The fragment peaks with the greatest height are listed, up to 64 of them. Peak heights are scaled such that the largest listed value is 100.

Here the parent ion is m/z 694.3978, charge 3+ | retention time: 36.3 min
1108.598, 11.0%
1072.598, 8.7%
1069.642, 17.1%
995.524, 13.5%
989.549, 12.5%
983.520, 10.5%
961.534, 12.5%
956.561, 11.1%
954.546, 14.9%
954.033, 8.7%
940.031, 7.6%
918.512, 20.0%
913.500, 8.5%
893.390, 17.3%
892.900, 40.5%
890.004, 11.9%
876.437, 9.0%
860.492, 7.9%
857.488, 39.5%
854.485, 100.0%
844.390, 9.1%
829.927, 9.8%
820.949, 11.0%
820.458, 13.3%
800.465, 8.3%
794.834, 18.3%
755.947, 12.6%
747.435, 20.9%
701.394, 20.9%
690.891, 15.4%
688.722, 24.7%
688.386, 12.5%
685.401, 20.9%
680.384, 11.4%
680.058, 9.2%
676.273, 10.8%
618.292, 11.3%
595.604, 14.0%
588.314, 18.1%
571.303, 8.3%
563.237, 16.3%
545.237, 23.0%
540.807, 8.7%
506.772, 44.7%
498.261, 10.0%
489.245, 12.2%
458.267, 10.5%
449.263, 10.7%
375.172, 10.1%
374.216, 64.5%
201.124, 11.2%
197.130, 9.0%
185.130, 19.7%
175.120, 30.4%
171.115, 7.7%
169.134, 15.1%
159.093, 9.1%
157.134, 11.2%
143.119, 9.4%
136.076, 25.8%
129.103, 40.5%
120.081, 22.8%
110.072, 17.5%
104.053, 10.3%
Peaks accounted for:
mz,ion
175.120,y1
374.216,y3
489.245,y4
588.314,y5
701.394,y6
800.465,y7
857.488,y8
956.561,y9
1069.642,y10
755.947,y14(2+)
820.458,y15(2+)
571.303,b4
449.263,b7(2+)
506.772,b8(2+)
690.891,b12(2+)
747.435,b13(2+)
854.485,b15(2+)
918.512,b16(2+)
954.033,b17(2+)
890.004,y16-17(2+)
995.524,b8-17
498.261,b8-17(2+)
1108.598,b9-17
688.386,prec-18(3+)
688.722,prec-17(3+)
143.119,internal LG-28
171.115,internal LG
159.093,immonium W
Suggested sequence: VWRELGRDLVGVIVDQAR, 99%
Modifications: none | Elemental formula: C92H153N29O26 | Mass error: +8.4 ppm | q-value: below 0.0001 | From protein: Argininosuccinate lyase (argH, Q72D36) | Order taken from the database: V1-R3, L5-R7

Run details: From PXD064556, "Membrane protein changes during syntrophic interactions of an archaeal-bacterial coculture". Species listed for the study: Nitratidesulfovibrio vulgaris str. Hildenborough and Methanococcus maripaludis S2. The study examines how membrane proteins change when the methanogenic archaeon Methanococcus maripaludis grows in syntrophic coculture with the bacterium Desulfovibrio vulgaris. Monocultures of each partner and cocultures were grown anaerobically in CCMA medium to stationary phase, in 5 biological replicates each, and analysed by label-free proteomics. Sample details: material: whole cells; medium: CCMA medium, anaerobic, 37 °C; time: stationary phase. Cleaved with trypsin. Fragmentation: HCD; instrument: Orbitrap Exploris 480.